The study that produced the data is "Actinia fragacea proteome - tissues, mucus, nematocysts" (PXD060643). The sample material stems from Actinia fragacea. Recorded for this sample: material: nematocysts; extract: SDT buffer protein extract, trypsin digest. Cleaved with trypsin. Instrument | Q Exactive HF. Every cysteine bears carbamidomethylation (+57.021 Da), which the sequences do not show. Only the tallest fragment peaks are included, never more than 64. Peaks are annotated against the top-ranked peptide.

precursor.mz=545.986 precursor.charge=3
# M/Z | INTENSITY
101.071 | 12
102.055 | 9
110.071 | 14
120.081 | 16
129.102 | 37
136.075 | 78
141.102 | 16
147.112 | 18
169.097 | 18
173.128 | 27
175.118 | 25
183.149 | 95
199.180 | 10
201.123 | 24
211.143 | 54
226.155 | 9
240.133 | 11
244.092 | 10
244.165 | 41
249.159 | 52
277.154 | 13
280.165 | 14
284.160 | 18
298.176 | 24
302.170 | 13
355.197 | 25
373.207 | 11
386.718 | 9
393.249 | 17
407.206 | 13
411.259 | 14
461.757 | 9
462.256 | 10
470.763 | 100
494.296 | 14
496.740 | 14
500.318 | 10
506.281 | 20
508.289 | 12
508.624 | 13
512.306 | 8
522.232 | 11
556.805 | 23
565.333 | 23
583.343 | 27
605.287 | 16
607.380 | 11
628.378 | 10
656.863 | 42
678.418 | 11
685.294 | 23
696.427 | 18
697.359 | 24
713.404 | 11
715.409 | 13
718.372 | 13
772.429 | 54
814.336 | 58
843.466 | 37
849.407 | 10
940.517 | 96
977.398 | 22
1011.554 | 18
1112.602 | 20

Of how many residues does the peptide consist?
16 residues in total.

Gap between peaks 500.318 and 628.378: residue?
The gap comes to 128.060. The residue that fits is glutamine (Q), residue mass 128.059.

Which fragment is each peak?
* 470.763 = y9²⁺
* 940.517 = y9
* 183.149 = a2
* 211.143 = b2
* 772.429 = y7
* 656.863 = y13²⁺
* 244.165 = y2
* 129.102 = y1-H2O
* 843.466 = y8
* 583.343 = int PISITA
* 173.128 = int IS-CO
* 298.176 = int PIS
* 201.123 = int IS
* 556.805 = y11²⁺
* 1112.602 = y11
* 506.281 = y10²⁺
* 696.427 = b7
* 147.112 = y1
* 284.160 = int SIT-H2O
* 1011.554 = y10
* 169.097 = int AP
* 393.249 = b4-H2O
* 141.102 = int AP-CO
* 280.165 = int PIS-H2O
* 411.259 = b4
* 715.409 = y6
* 302.170 = int SIT
* 508.624 = y15³⁺+i
* 101.071 = Q immonium
* 508.289 = y15³⁺
* 607.380 = b6-H2O
* 240.133 = int APA
* 373.207 = int SITA
* 678.418 = b7-H2O
* 713.404 = y14²⁺
* 462.256 = y9-H2O²⁺+i
* 628.378 = y5
* 500.318 = y4
* 226.155 = y2-H2O
* 461.757 = y9-H2O²⁺
* 386.718 = y7²⁺
* 512.306 = int PISIT

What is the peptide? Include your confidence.
- IPISITAPAGSQQKPK	99%
Likely also present: LYEYDTMR (2+, m/z 545.75): y1 175.118, b2 277.154, y3 407.206, y4 522.232, y5 685.294, y6 814.336, y7 977.398